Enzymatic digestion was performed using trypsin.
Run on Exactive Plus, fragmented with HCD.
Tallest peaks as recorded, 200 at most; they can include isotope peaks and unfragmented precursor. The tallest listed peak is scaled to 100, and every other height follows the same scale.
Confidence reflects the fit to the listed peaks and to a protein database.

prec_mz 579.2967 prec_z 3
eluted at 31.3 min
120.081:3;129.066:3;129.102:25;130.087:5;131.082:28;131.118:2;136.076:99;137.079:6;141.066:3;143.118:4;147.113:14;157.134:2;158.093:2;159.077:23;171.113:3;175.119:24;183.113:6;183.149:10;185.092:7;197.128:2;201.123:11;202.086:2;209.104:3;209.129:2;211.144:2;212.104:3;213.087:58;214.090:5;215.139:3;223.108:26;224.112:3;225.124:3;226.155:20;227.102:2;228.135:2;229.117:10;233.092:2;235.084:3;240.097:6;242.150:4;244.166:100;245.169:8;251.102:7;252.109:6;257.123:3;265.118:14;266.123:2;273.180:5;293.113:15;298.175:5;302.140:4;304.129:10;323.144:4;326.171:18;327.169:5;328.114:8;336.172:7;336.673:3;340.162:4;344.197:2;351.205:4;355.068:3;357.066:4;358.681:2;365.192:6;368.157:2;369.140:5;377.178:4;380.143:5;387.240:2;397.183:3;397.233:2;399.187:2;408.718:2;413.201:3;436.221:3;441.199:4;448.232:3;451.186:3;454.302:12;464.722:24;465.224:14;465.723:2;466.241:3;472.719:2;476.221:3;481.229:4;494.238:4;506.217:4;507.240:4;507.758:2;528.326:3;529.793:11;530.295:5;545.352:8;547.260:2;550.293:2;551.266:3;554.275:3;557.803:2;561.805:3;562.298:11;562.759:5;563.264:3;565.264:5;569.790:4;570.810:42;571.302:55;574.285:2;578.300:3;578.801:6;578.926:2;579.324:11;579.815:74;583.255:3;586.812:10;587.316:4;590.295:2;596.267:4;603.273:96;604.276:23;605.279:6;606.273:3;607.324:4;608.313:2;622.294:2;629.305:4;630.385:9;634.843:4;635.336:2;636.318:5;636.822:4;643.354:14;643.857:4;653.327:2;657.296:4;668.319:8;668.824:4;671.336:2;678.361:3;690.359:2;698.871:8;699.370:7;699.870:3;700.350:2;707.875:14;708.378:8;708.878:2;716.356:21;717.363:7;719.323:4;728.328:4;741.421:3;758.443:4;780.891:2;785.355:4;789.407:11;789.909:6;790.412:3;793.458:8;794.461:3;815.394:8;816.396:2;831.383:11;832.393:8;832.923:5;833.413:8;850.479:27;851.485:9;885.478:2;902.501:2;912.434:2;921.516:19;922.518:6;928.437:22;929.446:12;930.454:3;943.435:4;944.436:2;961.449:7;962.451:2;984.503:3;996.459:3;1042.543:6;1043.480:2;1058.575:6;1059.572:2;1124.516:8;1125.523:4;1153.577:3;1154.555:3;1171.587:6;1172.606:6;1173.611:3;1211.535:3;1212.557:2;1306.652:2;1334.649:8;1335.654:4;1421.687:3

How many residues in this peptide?
The peptide is 16 residues long.

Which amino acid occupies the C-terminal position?
K (lysine).

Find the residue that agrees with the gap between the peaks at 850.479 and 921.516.
For a gap of 71.037, the match is alanine (A), with residue mass 71.037.

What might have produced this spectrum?
ASYEINHAGPNQPIPK, 99%

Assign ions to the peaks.
129.102 -> y1-H2O, 130.087 -> y1-NH3, 131.082 -> a2, 136.076 -> Y immonium, 137.079 -> Y immonium 13C, 141.066 -> b2-H2O, 147.113 -> y1, 159.077 -> b2, 226.155 -> y2-H2O, 244.166 -> y2, 245.169 -> y2 13C, 266.123 -> internal HAG, 304.129 -> b3-H2O, 323.144 -> internal NHA, 340.162 -> internal PNQ, 365.192 -> internal INH, 380.143 -> internal SYE, 397.183 -> internal GPNQ, 397.233 -> y7++, 399.187 -> b7-H2O++, 451.186 -> b4, 454.302 -> y4, 494.238 -> internal EINH, 529.793 -> y10++, 530.295 -> y10++ 13C, 586.812 -> y11++, 587.316 -> y11++ 13C, 634.843 -> y12-NH3++, 643.354 -> y12++, 643.857 -> y12++ 13C, 698.871 -> y13-H2O++, 699.370 -> y13-H2O++ 13C, 699.870 -> y13-H2O++ 13C2, 707.875 -> y13++, 708.378 -> y13++ 13C, 708.878 -> y13++ 13C2, 780.891 -> y14-NH3++, 789.407 -> y14++, 789.909 -> y14++ 13C, 790.412 -> y14++ 13C2, 793.458 -> y7, 794.461 -> y7 13C, 832.923 -> y15++, 850.479 -> y8, 851.485 -> y8 13C, 921.516 -> y9, 922.518 -> y9 13C, 943.435 -> b9, 944.436 -> b9 13C, 1058.575 -> y10, 1059.572 -> y10 13C

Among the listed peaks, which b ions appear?
b2, b4 and b9.

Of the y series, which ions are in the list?
y1, y2, y4, y7, y8, y9, y10, y11, y12, y13, y14 and y15.

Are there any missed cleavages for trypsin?
None were missed.

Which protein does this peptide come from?
Carbon monoxide dehydrogenase/acetyl-CoA synthase subunit alpha (P27988), residues 538 to 553 (not unique: other genes encoding it, 2).